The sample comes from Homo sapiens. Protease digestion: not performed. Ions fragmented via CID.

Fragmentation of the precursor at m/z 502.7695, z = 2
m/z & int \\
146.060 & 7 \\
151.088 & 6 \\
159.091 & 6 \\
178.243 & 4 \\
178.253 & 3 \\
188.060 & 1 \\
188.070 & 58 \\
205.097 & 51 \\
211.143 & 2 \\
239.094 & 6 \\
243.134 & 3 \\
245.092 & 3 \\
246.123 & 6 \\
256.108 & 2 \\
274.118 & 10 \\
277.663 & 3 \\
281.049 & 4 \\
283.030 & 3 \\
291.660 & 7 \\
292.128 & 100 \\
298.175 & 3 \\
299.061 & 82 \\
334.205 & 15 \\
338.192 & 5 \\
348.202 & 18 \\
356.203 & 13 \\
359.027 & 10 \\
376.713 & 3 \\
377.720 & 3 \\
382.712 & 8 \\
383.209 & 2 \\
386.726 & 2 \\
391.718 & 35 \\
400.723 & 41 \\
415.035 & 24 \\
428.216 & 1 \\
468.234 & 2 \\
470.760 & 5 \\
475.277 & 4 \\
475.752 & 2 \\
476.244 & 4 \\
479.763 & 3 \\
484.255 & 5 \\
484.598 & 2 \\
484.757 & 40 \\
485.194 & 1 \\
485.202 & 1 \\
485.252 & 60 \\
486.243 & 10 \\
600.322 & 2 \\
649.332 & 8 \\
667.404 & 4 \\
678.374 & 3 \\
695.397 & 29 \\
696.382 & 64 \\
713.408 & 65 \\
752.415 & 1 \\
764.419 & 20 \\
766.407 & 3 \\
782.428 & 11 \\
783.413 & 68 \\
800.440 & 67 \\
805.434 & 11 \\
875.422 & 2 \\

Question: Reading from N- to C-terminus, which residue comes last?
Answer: The residue is tryptophan (W).

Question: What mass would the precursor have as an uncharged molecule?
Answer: The m/z less the proton mass (1.00728), all multiplied by 2, is 1003.524 Da.

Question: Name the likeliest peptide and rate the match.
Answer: QARFPLSW (very strong, 99%)

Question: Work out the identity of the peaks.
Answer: 292.128 -> y2+; 783.413 -> b7-NH3+; 800.440 -> b7+; 713.408 -> b6+; 696.382 -> b6-NH3+; 205.097 -> y1+; 400.723 -> b7++; 391.718 -> b7-H2O++; 695.397 -> b6-H2O+; 348.202 -> b6-H2O++; 356.203 -> b3+; 805.434 -> y6+; 782.428 -> b7-H2O+; 486.243 -> b4-NH3+; 274.118 -> y2-H2O+; 649.332 -> y5+; 291.660 -> b5-H2O++; 159.091 -> Imm-W; 338.192 -> b3-H2O+; 484.255 -> y4-H2O+; 298.175 -> int(PLS); 243.134 -> b4-H2O++; 211.143 -> int(PL); 600.322 -> b5+

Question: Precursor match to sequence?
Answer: m/z calculated: 502.7693. Resulting error: +0.5 ppm.

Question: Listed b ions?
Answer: b3, b5, b6 and b7.

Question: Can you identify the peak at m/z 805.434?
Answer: The ion observed at m/z 805.434 is y6+. It represents the last 6 residues (RFPLSW), charge 1+.

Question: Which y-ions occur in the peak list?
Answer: y1, y2, y5 and y6.